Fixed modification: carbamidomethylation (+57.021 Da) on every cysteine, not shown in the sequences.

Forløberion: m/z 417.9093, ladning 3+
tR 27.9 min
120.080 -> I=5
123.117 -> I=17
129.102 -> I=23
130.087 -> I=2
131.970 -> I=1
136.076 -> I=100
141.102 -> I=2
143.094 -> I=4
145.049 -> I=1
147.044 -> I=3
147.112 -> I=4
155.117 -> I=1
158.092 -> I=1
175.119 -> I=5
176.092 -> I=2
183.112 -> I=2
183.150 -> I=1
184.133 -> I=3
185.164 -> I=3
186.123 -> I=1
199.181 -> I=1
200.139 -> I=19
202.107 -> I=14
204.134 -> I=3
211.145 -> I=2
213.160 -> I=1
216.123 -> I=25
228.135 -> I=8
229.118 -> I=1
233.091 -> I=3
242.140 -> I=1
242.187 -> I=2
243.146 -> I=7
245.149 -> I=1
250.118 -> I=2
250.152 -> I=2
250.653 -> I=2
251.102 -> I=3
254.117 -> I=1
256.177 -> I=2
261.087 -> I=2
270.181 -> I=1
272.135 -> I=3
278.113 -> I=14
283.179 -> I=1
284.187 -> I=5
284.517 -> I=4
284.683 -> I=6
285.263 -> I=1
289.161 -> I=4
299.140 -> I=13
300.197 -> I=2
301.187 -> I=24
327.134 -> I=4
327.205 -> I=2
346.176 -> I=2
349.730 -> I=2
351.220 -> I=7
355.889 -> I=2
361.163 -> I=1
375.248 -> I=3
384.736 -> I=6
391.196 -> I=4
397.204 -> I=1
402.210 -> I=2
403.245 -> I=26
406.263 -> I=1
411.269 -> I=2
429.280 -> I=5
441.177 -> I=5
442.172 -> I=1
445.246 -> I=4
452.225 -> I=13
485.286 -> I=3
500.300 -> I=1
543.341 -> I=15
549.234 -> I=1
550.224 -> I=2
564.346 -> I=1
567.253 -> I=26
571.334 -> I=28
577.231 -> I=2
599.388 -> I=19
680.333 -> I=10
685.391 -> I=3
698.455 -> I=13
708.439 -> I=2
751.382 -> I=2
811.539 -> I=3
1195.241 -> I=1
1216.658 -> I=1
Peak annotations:
147.112: y1 +K
204.134: y2 +G
301.187: y3 +P
429.280: y4 +K
599.388: y6 +GI
300.197: y6(2+)
698.455: y7 +V
349.730: y7(2+)
811.539: y8 +L
327.134: b2 +YY
441.177: b3 +N
129.102: y1-H2O
130.087: y1-NH3
186.123: y2-H2O
411.269: y4-H2O
299.140: a2
270.181: int(LVG)
327.205: int(NLV)
391.196: int(YNL)
136.076: immonium Y
Candidate peptides: {"YYNLVGIKPGK": "99%"}
Modifications: none | Chemical formula: C60H94N14O15 | Theoretical neutral mass: 1250.7023 Da | Intensity explained: 39% | Backbone bonds with an ion: 8 of 10 | Protein's organism: Escherichia coli | Precursor neutral mass: 1250.706 Da | Specificity: one end was not made by the enzyme | Residues whose order the peaks leave open: G6-I7

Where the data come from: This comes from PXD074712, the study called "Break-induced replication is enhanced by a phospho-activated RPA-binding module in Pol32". Species listed for the study: Escherichia coli and Saccharomyces cerevisiae. Sample conditions: material: recombinant Trx-Pol32 RBM (aa 248-264) fusion protein expressed in E. coli; treatment: in vitro kinase reaction with TAP-tagged Cdc7. The proteins were cleaved with trypsin. Fragmentation was carried out by HCD, with Orbitrap Exploris 480 as the instrument.